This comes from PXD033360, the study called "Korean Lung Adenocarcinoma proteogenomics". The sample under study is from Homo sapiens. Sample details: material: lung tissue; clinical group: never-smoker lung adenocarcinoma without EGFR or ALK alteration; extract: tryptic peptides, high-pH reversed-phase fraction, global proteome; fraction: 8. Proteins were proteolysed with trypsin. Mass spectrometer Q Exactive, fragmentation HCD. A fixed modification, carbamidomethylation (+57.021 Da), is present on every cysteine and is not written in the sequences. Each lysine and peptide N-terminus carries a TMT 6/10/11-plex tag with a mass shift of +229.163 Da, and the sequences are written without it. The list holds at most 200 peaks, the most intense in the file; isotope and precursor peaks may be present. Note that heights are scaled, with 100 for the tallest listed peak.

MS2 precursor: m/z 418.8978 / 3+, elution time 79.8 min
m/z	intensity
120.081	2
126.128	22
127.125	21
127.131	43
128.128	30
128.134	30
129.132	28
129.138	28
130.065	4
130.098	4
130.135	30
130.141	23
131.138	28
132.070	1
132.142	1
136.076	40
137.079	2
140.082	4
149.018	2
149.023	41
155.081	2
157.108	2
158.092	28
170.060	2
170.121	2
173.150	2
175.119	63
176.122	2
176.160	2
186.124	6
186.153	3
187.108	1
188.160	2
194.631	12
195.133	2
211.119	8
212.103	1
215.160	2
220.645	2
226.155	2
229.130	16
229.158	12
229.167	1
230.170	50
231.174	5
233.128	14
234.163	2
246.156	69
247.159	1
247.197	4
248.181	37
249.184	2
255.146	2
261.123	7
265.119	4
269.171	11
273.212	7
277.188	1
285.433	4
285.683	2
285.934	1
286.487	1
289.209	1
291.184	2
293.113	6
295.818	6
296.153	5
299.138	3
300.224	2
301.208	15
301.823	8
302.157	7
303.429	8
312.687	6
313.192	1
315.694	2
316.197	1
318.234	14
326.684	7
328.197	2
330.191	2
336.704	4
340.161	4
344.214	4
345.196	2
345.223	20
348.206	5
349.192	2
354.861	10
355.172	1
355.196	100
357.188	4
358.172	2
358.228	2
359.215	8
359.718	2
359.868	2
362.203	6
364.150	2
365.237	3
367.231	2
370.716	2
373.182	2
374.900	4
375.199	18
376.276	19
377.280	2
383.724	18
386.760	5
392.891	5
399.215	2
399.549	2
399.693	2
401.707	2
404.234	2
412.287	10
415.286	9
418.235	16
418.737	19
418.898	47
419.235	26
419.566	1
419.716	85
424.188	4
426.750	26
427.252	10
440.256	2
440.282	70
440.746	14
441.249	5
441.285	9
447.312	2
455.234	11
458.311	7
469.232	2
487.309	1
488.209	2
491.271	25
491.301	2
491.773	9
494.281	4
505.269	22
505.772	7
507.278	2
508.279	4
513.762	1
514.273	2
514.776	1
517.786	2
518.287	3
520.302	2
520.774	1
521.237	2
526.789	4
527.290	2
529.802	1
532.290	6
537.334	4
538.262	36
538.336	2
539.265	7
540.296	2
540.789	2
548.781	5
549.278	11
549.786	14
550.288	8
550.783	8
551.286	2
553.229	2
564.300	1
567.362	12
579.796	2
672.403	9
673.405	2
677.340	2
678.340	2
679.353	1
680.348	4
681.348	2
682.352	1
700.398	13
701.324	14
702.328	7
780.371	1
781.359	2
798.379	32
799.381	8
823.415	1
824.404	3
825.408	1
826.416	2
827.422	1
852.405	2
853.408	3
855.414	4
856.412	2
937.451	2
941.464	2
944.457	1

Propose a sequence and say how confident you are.
ARPYYEAR, 0.99

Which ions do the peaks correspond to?
126.128,reporter
127.125,reporter
127.131,reporter
128.128,reporter
128.134,reporter
129.132,reporter
129.138,reporter
130.135,reporter
130.141,reporter
131.138,reporter
132.142,reporter+i
136.076,Y immonium
137.079,Y immonium+i
157.108,y1-H2O
158.092,y1-NH3
175.119,y1
176.122,y1+i
220.645,b2-NH3(2+)
229.130,y2-NH3
229.158,b2(2+)
230.170,whole tag
231.174,whole tag+i
246.156,y2
247.159,y2+i
261.123,y4-NH3(2+)
265.119,internal YE-CO
269.171,b3-NH3(2+)
273.212,a1
293.113,internal YE
301.208,b1
357.188,y3-H2O
358.172,y3-NH3
359.215,b4(2+)
359.718,b4(2+)+i
364.150,internal YEA
375.199,y3
399.693,y6(2+)
418.898,parent(3+)
419.235,parent(3+)+i
419.566,parent(3+)+2i
424.188,internal PYY
440.282,b2-NH3
440.746,b5(2+)
441.249,b5(2+)+i
441.285,b2-NH3+i
469.232,y7-NH3(2+)
505.269,b6(2+)
505.772,b6(2+)+i
521.237,y4-NH3
537.334,b3-NH3
538.262,y4
538.336,b3-NH3+i
539.265,y4+i
540.789,b7(2+)
553.229,internal PYYE
700.398,b4-NH3
701.324,y5
702.328,y5+i
780.371,y6-H2O
781.359,y6-NH3
798.379,y6
799.381,y6+i
937.451,y7-NH3

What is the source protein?
SH3 domain-binding protein 5-like (SH3BP5L, Q7L8J4), residues 113 to 120.

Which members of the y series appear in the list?
y1, y2, y3, y4, y5 and y6.

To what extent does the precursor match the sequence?
A theoretical m/z of 418.8979 puts the error at -0.3 ppm.